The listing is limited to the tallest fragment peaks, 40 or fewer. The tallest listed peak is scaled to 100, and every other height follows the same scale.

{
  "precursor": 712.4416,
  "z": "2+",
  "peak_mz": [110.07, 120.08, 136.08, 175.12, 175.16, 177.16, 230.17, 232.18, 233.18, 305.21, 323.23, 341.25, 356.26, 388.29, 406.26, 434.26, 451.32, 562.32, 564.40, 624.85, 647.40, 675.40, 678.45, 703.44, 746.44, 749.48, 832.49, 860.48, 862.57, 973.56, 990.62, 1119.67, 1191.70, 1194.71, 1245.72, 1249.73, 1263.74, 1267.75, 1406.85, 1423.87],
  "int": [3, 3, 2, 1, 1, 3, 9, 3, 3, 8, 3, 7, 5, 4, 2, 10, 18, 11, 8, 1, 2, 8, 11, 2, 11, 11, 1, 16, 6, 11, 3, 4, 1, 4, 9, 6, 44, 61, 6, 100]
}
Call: (tmtpro)-EQLANLK(tmtpro)
Match confidence: very high, 99%
Elemental formula: C51[13C]14H112N12[15N]4O18; Theoretical neutral mass: 1422.8692 Da; Error: -0.4 ppm; Share of listed intensity explained: 57%; Bonds covered: 6 of 6; Protein: ATPase inhibitor, mitochondrial (ATP5IF1, A0A9F2WHK7); Residues: 74-80; Measured neutral mass: 1422.869 Da
Fragment annotation:
m/z 451.32: y_1+
m/z 564.40: y_2+
m/z 678.45: y_3+
m/z 749.48: y_4+
m/z 862.57: y_5+
m/z 990.62: y_6+
m/z 434.26: b_1+
m/z 562.32: b_2+
m/z 675.40: b_3+
m/z 746.44: b_4+
m/z 860.48: b_5+
m/z 973.56: b_6+
m/z 406.26: a_1+
m/z 647.40: a_3+
m/z 832.49: a_5+
m/z 703.44: prec-H2O++
m/z 1423.87: prec+
m/z 305.21: tag ion

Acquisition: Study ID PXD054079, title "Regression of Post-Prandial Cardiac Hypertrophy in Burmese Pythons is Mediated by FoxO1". Source species: Python bivittatus. Experimental condition: material: heart ventricle tissue; mixed: pooled feeding timepoints (TMT multiplex). Digestion of the proteins employed trypsin. Instrument = Q Exactive HF-X. The software merged each recognised isotope cluster into one peak at charge 1.